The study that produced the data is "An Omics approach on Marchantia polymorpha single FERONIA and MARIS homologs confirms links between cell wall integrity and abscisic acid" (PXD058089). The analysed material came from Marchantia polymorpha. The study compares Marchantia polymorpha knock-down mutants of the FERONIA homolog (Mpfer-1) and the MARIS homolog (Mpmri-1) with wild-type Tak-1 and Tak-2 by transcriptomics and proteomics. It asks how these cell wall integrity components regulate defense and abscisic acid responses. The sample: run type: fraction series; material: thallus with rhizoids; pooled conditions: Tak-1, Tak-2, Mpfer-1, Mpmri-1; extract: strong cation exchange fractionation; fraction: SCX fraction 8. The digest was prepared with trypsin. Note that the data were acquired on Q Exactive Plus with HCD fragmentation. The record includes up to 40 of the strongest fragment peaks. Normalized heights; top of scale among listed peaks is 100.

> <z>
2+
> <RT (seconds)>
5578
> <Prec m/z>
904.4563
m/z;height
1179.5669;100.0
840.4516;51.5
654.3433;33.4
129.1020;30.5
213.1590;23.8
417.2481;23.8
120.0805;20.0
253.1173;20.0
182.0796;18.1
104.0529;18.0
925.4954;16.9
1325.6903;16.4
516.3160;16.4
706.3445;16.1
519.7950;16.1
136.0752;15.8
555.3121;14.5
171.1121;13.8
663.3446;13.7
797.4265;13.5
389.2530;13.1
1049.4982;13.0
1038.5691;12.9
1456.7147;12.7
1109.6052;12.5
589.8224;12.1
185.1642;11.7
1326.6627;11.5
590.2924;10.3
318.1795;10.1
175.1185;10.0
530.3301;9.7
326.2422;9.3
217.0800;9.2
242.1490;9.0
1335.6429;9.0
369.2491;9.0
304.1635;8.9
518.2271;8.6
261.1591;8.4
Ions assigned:
182.08: y1
253.12: y2
797.43: b7
925.50: b8
1038.57: b9
519.80: b9++
1109.61: b10
555.31: b10++
1325.69: b12
663.34: b12++
1456.71: b13
1335.64: y12-NH3
589.82: b11-H2O++
654.34: b12-H2O++
104.05: Imm-M
136.08: Imm-Y
Hits: {"KTPEEVIQIASEMVAY": 0.90}
Modified residues: none; Intensity explained: 36%; Bond coverage: 8 of 15; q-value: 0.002; Protein's organism: Marchantia polymorpha; Specificity: one end was not made by the enzyme